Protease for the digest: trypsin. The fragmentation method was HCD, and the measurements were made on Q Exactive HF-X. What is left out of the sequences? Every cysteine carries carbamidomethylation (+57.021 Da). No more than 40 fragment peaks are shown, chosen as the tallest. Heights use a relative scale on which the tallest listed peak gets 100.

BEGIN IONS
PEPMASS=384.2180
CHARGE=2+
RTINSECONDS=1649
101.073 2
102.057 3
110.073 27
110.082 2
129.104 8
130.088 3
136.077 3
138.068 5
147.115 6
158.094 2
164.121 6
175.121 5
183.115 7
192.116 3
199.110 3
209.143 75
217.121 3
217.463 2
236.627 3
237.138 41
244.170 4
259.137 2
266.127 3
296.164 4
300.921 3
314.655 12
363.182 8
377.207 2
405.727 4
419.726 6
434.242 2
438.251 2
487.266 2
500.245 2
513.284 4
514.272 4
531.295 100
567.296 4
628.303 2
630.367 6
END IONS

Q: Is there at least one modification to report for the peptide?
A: Nope.

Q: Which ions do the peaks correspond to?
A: H immonium = 110.07, y1-NH3 = 158.09, y1 = 175.12, internal-PT = 199.11, a2 = 209.14, b2 = 237.14, y4 = 434.24, y5-H2O = 513.28, y5-NH3 = 514.27, y5 = 531.30, y6 = 630.37

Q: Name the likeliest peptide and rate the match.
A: HVPTTGR (probable)